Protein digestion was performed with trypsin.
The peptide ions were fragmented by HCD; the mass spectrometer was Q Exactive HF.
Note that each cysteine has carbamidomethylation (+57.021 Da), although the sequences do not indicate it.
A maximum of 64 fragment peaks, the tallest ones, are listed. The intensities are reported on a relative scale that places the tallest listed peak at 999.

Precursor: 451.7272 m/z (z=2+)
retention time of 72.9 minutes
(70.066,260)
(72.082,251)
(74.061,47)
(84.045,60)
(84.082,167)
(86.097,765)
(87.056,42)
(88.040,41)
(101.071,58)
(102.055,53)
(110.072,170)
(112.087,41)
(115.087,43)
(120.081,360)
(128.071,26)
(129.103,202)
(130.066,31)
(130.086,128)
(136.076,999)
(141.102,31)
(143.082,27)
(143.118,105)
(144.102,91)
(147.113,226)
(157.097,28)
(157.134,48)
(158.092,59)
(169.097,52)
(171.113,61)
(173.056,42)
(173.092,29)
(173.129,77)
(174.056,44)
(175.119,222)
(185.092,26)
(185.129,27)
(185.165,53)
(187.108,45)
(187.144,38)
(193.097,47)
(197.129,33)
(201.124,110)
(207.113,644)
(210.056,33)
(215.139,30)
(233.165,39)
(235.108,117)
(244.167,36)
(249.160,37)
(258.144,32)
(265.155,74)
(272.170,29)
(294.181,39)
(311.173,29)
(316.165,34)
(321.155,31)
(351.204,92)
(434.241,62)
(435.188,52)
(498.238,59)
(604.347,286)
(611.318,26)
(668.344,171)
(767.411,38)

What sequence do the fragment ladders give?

Precursor neutral mass is 901.440 Da (m/z 451.7272, charge state 2+).

Reading the y ions from the C-terminus, with water plus a proton (19.018) as the start:
y1 147.113: +128.095 = K
y2 294.181: +147.068 = F
y3 351.204: +57.023 = G
y4 498.238: +147.034 = M(+15.99)
y5 611.318: +113.080 = L/I
y6 668.344: +57.026 = G
Step from the final y ion to the whole peptide (MH+): 234.10 = perhaps A + Y, or F + S, or H + P (order unknown)

These steps get as far as (234.10 Da)GLM(ox)GFK, leaving the gaps open. Mass does not tell L from I, so L stands for either.

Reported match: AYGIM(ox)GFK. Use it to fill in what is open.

Gap 234.10 -> AY (234.100)
Calculated mass 901.437 Da; observed 901.440 Da.

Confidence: high, 99%
Assigned peaks:
84.082: imm(K-NH3)
86.097: imm(L/I)
120.081: imm(F)
129.103: y(1)-H2O
130.086: y(1)-NH3
136.076: imm(Y)
143.118: internal-GI-CO
147.113: y(1)
171.113: internal-GI
207.113: a(2)
235.108: b(2)
294.181: y(2)
351.204: y(3)
434.241: y(4)-CH4SO
498.238: y(4)
604.347: y(6)-CH4SO
611.318: y(5)
668.344: y(6)
767.411: y(7)-CH4SO